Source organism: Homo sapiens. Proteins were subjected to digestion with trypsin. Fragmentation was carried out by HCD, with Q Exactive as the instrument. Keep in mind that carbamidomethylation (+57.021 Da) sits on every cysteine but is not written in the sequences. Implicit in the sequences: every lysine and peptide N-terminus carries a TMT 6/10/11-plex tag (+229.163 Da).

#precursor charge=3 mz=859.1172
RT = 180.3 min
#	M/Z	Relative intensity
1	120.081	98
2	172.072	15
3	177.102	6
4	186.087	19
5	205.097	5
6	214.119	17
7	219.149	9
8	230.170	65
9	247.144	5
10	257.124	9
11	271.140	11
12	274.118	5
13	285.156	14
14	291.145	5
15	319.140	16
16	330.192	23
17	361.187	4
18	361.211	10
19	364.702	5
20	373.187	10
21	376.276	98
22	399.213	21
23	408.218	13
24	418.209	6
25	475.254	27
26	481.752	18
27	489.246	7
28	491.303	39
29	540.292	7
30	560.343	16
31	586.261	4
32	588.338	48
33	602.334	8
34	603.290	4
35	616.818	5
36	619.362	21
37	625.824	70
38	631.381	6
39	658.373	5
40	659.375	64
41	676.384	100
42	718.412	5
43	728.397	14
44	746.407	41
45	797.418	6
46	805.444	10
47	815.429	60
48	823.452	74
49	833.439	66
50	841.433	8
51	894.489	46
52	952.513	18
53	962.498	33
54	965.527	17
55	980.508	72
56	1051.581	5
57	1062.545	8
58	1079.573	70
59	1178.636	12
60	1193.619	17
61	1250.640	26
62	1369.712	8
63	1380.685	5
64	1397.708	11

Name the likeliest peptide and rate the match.
MNLASSFVNGFVNAAFGQDK - very strong, 99%

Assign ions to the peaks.
ion	m/z
imm. F	120.081
internal NG	172.072
internal GF-28	177.102
internal NA	186.087
internal GF	205.097
internal VN	214.119
internal FV-28	219.149
tag ion	230.170
internal FV	247.144
internal NAA	257.124
internal VNG	271.140
internal VNA	285.156
internal NGF	319.140
internal FVN	361.187
b1	361.211
y1	376.276
internal FVNG	418.209
b2	475.254
y2	491.303
y8(2+)	540.292
a3	560.343
b3	588.338
y3-17	602.334
y3	619.362
a4	631.381
y4-18	658.373
b4	659.375
y4	676.384
a5	718.412
b5-18	728.397
b5	746.407
y5-18	805.444
b6-18	815.429
y5	823.452
b6	833.439
y6	894.489
a7	952.513
b7-18	962.498
y7	965.527
b7	980.508
a8	1051.581
b8-17	1062.545
b8	1079.573
y9	1178.636
b9	1193.619
b10	1250.640
a11	1369.712
b11-17	1380.685
b11	1397.708

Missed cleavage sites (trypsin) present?
Missed sites: 0.

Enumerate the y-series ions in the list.
y1, y2, y3, y4, y5, y6, y7, y8 and y9.

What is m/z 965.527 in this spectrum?
It is y7 at m/z 965.527: the last 7 residues (AAFGQDK), charge 1+.